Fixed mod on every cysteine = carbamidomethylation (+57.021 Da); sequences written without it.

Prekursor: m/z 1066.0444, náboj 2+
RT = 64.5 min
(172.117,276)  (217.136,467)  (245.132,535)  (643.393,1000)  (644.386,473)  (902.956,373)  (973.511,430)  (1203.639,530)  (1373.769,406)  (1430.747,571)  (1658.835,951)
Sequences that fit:
* MLLDPMGGIVMTNDGNAILR (90%)
Chemical formula: C90H155N25O28S3
Monoisotopic mass: 2130.0636 Da
Precursor error: +5.0 ppm
Bonds covered: 5 of 19
Source protein: T-complex protein 1 subunit gamma (Cct3, P80318)
Neutral mass: 2130.074 Da
Marked peaks:
a2	217.136
b2	245.132
y6	643.393
y9	973.511
y14	1430.747
y16	1658.835

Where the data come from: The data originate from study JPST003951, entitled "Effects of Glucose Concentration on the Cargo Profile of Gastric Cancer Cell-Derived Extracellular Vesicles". Sampled organism(s): Mus musculus. Digestion: trypsin. MS/MS acquired on Q Exactive.